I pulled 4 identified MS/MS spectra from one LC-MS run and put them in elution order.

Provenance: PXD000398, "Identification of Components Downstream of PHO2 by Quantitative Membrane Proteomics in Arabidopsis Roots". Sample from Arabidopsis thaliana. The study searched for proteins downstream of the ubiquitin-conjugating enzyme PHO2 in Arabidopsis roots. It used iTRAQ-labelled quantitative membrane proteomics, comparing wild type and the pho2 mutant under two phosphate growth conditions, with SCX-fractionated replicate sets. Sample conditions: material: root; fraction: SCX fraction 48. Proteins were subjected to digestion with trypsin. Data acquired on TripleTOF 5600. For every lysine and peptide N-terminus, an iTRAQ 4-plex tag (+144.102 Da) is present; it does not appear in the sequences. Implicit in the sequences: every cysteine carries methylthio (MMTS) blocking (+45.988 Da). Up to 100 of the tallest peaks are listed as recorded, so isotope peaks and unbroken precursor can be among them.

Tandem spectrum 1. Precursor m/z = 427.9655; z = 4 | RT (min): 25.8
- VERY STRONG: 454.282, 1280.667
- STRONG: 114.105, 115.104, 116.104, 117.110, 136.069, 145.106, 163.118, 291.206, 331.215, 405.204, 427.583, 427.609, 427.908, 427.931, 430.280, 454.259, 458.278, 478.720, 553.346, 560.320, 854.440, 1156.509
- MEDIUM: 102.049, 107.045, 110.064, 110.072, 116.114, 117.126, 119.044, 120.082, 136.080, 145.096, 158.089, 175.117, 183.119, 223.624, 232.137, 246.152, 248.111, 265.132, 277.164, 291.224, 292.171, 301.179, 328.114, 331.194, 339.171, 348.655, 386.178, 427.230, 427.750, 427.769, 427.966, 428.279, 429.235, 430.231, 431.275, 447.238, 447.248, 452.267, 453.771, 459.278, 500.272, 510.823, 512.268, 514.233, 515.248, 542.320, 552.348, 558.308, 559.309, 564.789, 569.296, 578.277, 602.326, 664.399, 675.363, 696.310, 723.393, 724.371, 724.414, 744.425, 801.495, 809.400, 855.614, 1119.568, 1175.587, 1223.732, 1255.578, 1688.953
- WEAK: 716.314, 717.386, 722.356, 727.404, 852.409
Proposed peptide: SHPDDIM(ox)AEVYK
Chance of being right: 99%
Competing matches: none
Peaks accounted for: 454.282 [y2], 114.105 [reporter], 115.104 [reporter], 117.110 [reporter], 553.346 [y3], 116.104 [reporter], 1156.509 [b9], 405.204 [b6++], 478.720 [b7++], 348.655 [b5++], 116.114 [reporter], 232.137 [b1], 696.310 [b5], 110.072 [H immonium], 427.966 [parent++++], 328.114 [int(PDD)], 514.233 [b8++], 564.789 [y8++], 1255.578 [b10], 809.400 [b6]

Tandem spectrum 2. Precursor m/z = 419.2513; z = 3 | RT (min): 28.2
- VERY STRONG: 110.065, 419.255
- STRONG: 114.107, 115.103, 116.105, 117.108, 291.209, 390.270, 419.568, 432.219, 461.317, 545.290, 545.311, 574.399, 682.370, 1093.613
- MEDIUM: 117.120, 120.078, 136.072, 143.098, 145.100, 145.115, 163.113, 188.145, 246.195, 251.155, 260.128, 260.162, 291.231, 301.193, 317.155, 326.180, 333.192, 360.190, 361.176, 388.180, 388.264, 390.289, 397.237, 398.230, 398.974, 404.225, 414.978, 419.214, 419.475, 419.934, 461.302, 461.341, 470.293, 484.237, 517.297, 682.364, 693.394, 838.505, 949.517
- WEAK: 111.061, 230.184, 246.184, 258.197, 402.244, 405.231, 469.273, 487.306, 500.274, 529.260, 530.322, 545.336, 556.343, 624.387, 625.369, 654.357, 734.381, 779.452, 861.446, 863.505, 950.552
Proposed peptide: DTALHLAVK
Chance of being right: 90%
Competing matches: none
Peaks accounted for: 432.219 [b3], 115.103 [reporter], 116.105 [reporter], 461.317 [y3], 117.108 [reporter], 545.311 [b4], 114.107 [reporter], 574.399 [y4], 404.225 [a3], 398.230 [b6++], 390.289 [y2], 333.192 [a2], 682.364 [b5], 117.120 [reporter], 405.231 [a3 13C]

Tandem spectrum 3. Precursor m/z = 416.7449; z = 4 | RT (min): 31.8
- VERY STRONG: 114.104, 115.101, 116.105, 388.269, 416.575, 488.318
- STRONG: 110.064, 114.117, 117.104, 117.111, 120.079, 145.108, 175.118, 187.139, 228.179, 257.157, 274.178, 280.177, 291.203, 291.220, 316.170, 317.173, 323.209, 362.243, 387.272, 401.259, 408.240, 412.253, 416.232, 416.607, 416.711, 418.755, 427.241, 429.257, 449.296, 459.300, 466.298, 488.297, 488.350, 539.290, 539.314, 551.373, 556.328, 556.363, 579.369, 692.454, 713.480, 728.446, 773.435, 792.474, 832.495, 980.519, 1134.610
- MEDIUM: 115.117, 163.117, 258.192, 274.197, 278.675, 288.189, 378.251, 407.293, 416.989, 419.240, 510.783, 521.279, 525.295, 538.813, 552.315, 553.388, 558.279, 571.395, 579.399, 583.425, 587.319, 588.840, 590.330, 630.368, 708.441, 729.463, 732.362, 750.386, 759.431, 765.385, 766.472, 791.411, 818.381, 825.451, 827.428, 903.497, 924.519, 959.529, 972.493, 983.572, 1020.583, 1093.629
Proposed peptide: KVEM(ox)LDGVTIVR
Chance of being right: 95%
Competing matches: none
Peaks accounted for: 116.105 [reporter], 115.101 [reporter], 488.318 [y4], 114.104 [reporter], 117.111 [reporter], 539.290 [b7++], 387.272 [y3], 145.108 [whole tag], 175.118 [y1], 323.209 [b3++], 257.157 [y2-NH3], 117.104 [reporter], 728.446 [b4-CH4SO], 114.117 [reporter], 510.783 [b6++], 115.117 [reporter], 588.840 [b8++], 759.431 [y7], 1020.583 [b6]

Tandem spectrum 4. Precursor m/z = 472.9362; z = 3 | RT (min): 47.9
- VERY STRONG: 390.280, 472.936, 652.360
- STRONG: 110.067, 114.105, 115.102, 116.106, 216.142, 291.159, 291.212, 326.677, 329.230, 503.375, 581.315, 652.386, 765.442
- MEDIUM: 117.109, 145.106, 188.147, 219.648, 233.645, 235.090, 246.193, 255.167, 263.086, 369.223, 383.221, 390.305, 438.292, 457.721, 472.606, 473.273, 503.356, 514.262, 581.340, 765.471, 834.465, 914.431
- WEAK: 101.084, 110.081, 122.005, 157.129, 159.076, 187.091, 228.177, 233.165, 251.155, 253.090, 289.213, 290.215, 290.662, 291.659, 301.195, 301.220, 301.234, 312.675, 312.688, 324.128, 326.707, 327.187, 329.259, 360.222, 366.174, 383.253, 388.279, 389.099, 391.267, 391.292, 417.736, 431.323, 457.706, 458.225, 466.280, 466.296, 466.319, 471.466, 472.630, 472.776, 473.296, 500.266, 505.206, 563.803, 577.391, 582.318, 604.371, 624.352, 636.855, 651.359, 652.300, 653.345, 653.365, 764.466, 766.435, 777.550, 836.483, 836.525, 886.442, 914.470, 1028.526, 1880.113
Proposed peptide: ALHDALCIVK
Chance of being right: 99%
Competing matches: none
Peaks accounted for: 472.936 [parent+++], 652.360 [b5], 390.280 [y2], 291.212 [y1], 291.159 [b4++], 326.677 [b5++], 115.102 [reporter], 116.106 [reporter], 114.105 [reporter], 581.315 [b4], 329.230 [b2], 765.442 [b6], 216.142 [b1], 503.375 [y3], 117.109 [reporter], 383.221 [b6++], 233.645 [b3++], 457.721 [b7++], 473.273 [parent+++ 13C], 514.262 [b8++], 438.292 [a3], 914.431 [b7], 263.086 [int(LC)], 653.365 [b5 13C], 886.442 [a7], 253.090 [int(HD)], 301.234 [a2], 466.296 [b3], 324.128 [int(HDA)], 563.803 [b9++], 291.659 [b4++ 13C], 836.483 [y6], 366.174 [int(LHD)], 458.225 [b7++ 13C], 582.318 [b4 13C]